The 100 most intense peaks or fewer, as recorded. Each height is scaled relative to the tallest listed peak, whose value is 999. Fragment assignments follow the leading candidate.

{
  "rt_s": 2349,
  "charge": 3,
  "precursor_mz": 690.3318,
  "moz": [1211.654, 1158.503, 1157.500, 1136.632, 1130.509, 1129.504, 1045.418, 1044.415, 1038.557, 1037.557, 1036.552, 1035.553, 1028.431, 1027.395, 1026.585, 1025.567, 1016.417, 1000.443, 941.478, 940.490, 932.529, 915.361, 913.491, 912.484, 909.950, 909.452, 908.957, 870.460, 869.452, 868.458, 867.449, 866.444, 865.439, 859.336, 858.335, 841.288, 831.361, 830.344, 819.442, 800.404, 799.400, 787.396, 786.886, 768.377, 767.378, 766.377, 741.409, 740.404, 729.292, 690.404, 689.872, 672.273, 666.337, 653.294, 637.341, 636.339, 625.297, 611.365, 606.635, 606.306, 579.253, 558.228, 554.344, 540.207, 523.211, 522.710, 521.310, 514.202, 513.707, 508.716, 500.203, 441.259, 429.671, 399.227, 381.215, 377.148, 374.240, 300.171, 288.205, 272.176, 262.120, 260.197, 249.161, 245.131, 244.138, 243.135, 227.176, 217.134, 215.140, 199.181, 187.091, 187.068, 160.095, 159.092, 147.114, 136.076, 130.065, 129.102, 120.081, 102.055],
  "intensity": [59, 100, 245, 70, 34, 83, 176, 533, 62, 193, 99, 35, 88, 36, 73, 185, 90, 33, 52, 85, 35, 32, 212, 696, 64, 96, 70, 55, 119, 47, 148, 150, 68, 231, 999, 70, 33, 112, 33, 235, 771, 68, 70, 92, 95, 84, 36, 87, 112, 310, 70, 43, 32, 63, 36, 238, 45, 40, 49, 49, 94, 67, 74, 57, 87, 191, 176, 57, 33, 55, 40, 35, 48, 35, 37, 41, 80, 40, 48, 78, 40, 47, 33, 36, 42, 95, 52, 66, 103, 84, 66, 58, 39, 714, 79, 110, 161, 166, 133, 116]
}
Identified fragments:
ion	m/z
y1 +K	147.114
y2 +L	260.197
y3 +N	374.240
y4 +F	521.310
y5 +D	636.339
y6 +Y	799.400
y7 +I	912.484
y8 +L	1025.567
y9 +W	1211.654
b5	558.228
b6 +N	672.273
b7 +G	729.292
b8 +E	858.335
b8(2+)	429.671
b9 +W	1044.415
b9(2+)	522.710
b10 +L	1157.500
b10(2+)	579.253
y1-H2O	129.102
b9-NH3	1027.395
b9-H2O(2+)	513.707
b9-NH3(2+)	514.202
a8	830.344
a9	1016.417
a10	1129.504
int(LI-CO)	199.181
int(LI)	227.176
int(FN)	262.120
int(WL-CO)	272.176
int(WL)	300.171
int(DFN)	377.148
int(YDFN)	540.207
E immonium	102.055
F immonium	120.081
Y immonium	136.076
W immonium	159.092
W immonium M+1	160.095
b9(2+) M+1	523.211
y5 M+1	637.341
y6 M+1	800.404
b8 M+1	859.336
y7 M+1	913.491
b9 M+1	1045.418
a10 M+1	1130.509
b10 M+1	1158.503
Potential peptides:
- NGRDDNGEWLIYDFNLK	99%
Modified residues: none | Elemental formula: C92H133N25O30 | Monoisotopic mass: 2067.9650 Da | Precursor mass error: +4.1 ppm | Protein: Conserved hypothetical archaeal protein (MMP0344, Q6M0C7) | Taxon: Methanococcus maripaludis | Precursor neutral mass: 2067.974 Da | Order not shown by the fragments: N1-D5
Likely also present: NRGLIGEEAPFSYDQFLEKAMNVK/4 at m/z 689.85, with b4 441.259, b5 554.344, b6 611.365, b7 740.404, y7 819.442, b8 869.452, y8 932.529, b9 940.490

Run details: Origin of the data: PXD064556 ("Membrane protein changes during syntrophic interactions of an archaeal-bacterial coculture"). Organisms in this study: Nitratidesulfovibrio vulgaris str. Hildenborough and Methanococcus maripaludis S2. Recorded for this sample: treatment: monoculture; material: whole cells; medium: CCMA medium, anaerobic, 37 °C; time: stationary phase. Cleavage enzyme: trypsin. Spectra were recorded on Orbitrap Exploris 480 using HCD fragmentation.